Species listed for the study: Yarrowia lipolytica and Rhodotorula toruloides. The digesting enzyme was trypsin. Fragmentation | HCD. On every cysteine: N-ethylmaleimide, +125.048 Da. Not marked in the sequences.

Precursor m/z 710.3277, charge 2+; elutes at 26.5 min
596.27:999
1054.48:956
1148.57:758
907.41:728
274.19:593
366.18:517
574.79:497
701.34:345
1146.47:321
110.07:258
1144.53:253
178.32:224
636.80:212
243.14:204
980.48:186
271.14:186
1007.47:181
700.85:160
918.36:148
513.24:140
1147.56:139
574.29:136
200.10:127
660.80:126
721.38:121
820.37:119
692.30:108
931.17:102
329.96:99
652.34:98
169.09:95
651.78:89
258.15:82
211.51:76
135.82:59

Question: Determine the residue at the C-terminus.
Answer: The residue is arginine (R).

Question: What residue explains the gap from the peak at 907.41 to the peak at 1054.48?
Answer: The difference is 147.07, which corresponds to phenylalanine (F), residue mass 147.07.

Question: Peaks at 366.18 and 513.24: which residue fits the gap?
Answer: The gap amounts to 147.06; the matching residue is phenylalanine (F) at residue mass 147.07.

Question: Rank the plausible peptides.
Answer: VEHFSSQSEDVR
Assignment confidence: confident, 99%
Lower-ranked matches: n/a

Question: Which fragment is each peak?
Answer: {"110.07": "imm. H", "274.19": "y2", "366.18": "b3", "513.24": "b4", "596.27": "y10++", "651.78": "y11-H2O++", "660.80": "y11++", "820.37": "y7", "907.41": "y8", "1054.48": "y9", "1146.47": "b10"}